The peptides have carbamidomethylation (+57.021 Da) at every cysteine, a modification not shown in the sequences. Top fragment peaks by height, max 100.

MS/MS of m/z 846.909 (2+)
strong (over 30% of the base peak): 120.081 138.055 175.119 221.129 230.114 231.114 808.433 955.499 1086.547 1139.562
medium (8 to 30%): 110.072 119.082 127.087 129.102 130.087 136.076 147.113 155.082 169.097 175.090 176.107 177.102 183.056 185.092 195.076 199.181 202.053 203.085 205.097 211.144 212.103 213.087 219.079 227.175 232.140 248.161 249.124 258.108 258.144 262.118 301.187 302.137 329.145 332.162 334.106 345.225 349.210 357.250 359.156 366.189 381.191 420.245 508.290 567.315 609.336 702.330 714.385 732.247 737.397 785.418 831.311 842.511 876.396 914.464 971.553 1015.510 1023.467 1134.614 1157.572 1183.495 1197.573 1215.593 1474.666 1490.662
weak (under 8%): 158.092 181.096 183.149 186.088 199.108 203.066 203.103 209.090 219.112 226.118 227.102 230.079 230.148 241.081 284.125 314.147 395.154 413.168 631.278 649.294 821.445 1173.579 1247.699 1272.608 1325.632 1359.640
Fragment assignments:
120.081 imm F
129.102 y1-H2O
130.087 y1-NH3
147.113 y1
221.129 a2
230.148 y2-H2O
231.114 b2-H2O
248.161 y2
249.124 b2
284.125 int EAT-H2O
302.137 int EAT
329.145 int QEA
332.162 b3-H2O
349.210 y3
359.156 int TQE
420.245 y4
567.315 y5
714.385 y6
785.418 y7
914.464 y8
1015.510 y9
1086.547 y10
1197.573 y11-H2O
1215.593 y11
1325.632 y12-H2O
Rank 1: FTTQEATEAFFATTK
Certainty: 99%
Modified residues: none
Formula: C77H113N17O26
Cleavages seen: 12 of 14
Neutral mass: 1691.803 Da
Residues the ladder does not order: F1-T2, T3-Q4

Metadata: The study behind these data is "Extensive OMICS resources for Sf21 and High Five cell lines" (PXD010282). The study covers Spodoptera frugiperda and Trichoplusia ni. Protein cleavage by trypsin. The peak lists were processed by MaxQuant, which moves fragments of known charge to their 1+ m/z.